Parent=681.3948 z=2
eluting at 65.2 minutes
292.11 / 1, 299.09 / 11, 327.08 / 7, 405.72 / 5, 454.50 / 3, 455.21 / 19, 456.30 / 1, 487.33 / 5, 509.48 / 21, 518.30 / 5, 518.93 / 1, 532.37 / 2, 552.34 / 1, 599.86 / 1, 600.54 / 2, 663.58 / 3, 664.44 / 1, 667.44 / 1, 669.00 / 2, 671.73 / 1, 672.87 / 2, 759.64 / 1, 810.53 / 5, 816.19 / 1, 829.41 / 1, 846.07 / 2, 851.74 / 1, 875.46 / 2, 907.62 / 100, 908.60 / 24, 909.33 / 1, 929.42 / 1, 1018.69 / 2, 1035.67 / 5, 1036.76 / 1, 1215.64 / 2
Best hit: YYQPPLINIIK (prob. 0.99)
Theoretical neutral mass: 1360.7755 Da | Error: -0.3 ppm | Intensity explained: 90% | Cleavages seen: 6 of 10 | Protein match: [FeFe] hydrogenase, group B1/B3 (SAMN02745229_01661, A0A1M5YPX9) | Location: 96-106 | Species: Butyrivibrio fibrisolvens | Order not shown by the fragments: P5-L6, N8-I10
Marked peaks:
ion	m/z
a2	299.09
b2	327.08
y7^2	405.72
y8^2	454.50
b3	455.21
b3+i	456.30
y4	487.33
y9-H2O^2	509.48
y9^2	518.30
y5	600.54
y7	810.53
b7	875.46
y8	907.62
y8+i	908.60
y9-NH3	1018.69
y9	1035.67
y9+i	1036.76
b10	1215.64

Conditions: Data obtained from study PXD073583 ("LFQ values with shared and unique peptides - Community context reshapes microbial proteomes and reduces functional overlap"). Sample details: medium: YCFA medium. Enzymatic digestion was performed using trypsin. Fragmented using CID. The fragment scans are low resolution (about ±0.5 m/z).